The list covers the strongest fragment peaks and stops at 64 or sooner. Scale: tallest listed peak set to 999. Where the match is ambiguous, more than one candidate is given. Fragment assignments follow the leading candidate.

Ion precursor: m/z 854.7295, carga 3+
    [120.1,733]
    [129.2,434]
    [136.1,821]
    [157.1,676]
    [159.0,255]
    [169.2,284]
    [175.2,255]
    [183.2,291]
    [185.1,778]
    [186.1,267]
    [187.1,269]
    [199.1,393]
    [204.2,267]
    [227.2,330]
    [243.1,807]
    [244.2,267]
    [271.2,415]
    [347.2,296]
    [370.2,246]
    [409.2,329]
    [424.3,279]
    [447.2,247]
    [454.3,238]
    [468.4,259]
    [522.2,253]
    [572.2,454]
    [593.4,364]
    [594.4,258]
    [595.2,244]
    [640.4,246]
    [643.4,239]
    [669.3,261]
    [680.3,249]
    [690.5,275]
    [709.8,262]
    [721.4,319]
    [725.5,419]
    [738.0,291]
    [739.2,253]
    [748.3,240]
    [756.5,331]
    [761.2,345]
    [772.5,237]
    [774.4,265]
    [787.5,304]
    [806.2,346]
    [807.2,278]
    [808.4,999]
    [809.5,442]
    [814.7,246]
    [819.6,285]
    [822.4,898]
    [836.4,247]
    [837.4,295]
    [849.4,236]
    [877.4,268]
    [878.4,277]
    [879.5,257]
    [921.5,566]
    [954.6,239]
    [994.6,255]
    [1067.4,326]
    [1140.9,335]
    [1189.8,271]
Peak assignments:
* 175.2 = y1
* 409.2 = y3
* 522.2 = y4
* 593.4 = y5
* 721.4 = y6
* 808.4 = y7
* 921.5 = y8
* 643.4 = y11^2
* 1189.8 = y19^2
* 185.1 = b2
* 447.2 = b4
* 725.5 = b6
* 878.4 = b14^2
* 836.4 = b7-17
* 772.5 = b13-98^2
* 157.1 = a2 or y1-18
* 822.4 = parent-98^3
* 120.1 = imm(F)
* 136.1 = imm(Y)
* 809.5 = y7 M+1
Putative IDs:
* ALFDYDKT[Phospho]KDC[Carbamidomethyl]GFLSQALSFR | 95%
Modifications: phosphorylation on T8 and carbamidomethylation on C11; Elemental formula: C112H169N28O37PS; Precursor error: +0.2 ppm; Share of listed intensity explained: 41%; Source protein: Disks large homolog 4 (DLG4, P78352); Position in protein: 435-455; Taxon: Homo sapiens; Neutral mass: 2561.167 Da

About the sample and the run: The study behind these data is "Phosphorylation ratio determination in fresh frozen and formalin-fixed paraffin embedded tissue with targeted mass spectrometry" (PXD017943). The sample was sourced from Homo sapiens. Measured on Orbitrap Fusion Lumos. MS2 resolution: low (0.5 m/z tolerance).